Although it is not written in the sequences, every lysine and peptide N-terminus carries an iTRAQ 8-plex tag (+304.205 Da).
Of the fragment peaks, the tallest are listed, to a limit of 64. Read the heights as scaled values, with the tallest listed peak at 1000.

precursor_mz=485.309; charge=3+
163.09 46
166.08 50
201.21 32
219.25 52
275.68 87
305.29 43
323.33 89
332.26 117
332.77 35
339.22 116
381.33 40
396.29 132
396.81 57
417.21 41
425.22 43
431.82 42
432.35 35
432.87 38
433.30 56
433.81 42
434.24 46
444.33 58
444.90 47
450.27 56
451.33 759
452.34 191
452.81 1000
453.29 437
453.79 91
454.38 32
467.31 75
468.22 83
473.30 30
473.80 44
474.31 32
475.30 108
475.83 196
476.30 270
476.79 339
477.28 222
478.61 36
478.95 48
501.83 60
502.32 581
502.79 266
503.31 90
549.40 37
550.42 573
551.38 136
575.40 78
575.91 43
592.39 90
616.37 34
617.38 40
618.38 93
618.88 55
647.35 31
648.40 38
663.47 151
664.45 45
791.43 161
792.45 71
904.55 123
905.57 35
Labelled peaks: y1 at 451.33; y2 at 550.42; y3 at 663.47; y6 2+ at 501.83; b2 at 549.40; b4 at 791.43; b4 2+ at 396.29; b5 at 904.55; b5 2+ at 452.81; b6 2+ at 502.79; y1-H2O at 433.30; y2 isotope at 551.38; y3 isotope at 664.45
Peptide: FPLELVK (firm)
Modified residues: only the fixed ones
Molecular formula: C56[13C]14H116N14[15N]2O16
Calculated mass: 1452.9166 Da
Explained intensity: 43%
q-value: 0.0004
Protein match: Amphoterin-induced protein 1 (AMIGO1, Q86WK6)
Residues: 173-179
Observed mass: 1452.905 Da

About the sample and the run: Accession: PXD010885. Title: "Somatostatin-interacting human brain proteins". Organism(s): Homo sapiens. Conditions of this sample: material: brain frontal lobe extract; clinical group: non-dementia postmortem; extract: streptavidin affinity capture eluate with biotinylated somatostatin peptide baits; mixed baits: SST28, SST14, SST14Δ7–10 control. The peptides result from digestion with trypsin. Instrument: Orbitrap Fusion ETD (fragmentation by CID). Fragment m/z values are accurate only to about 0.5.